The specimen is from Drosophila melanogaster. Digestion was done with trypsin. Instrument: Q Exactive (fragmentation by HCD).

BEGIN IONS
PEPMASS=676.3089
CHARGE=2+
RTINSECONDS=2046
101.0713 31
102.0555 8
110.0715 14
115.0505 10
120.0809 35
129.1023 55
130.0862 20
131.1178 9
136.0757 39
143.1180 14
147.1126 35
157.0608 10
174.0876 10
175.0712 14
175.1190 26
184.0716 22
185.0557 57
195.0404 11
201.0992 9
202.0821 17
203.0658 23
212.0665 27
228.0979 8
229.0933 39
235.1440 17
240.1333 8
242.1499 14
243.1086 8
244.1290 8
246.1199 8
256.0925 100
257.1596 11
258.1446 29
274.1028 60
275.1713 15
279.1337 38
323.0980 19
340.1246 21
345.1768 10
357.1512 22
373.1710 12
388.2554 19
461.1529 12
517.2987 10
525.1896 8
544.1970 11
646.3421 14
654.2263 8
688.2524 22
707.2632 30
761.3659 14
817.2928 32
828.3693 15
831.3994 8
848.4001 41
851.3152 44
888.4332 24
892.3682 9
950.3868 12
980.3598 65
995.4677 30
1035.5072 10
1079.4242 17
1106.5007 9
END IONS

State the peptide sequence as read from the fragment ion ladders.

Precursor record: m/z 676.3089 | charge 2+ | neutral mass 1350.603 Da.

y series, read from the C-terminus, starting from water plus a proton (19.018):
y1 147.1126: +128.0948 = K
y2 275.1713: +128.0587 = Q
y3 388.2554: +113.0841 = L/I
y4 517.2987: +129.0433 = E
y5 646.3421: +129.0434 = E
y6 761.3659: +115.0238 = D
y7 848.4001: +87.0342 = S
y8 995.4677: +147.0676 = F
The last y ion falls 356.14 short of MH+, which corresponds to a gap of unknown composition

From a start of one proton (1.007), the b ions read from the N-terminal end:
b2 229.0933: +228.0860 = perhaps M + P, or N + N (order unknown)
b3 357.1512: +128.0579 = Q

Putting the steps together: [228.0860]QFSDEELQK. This is not a full sequence. Any L could be I.

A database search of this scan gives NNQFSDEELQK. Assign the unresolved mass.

Gap 228.0860 -> NN (228.086)
Its calculated mass is 1350.605 Da, and the precursor gives 1350.603.

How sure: secure, 99%
Ion assignments:
129.10  y1-H2O
848.40  y7
229.09  b2
120.08  imm F
147.11  y1
101.07  imm Q
995.47  y8
258.14  y2-NH3
212.07  b2-NH3
357.15  b3
340.12  b3-NH3
130.09  y1-NH3
388.26  y3
275.17  y2
646.34  y5
761.37  y6
461.15  int(SDEE)
257.16  y2-H2O
517.30  y4
1106.50  y9-NH3
201.10  a2
102.06  imm E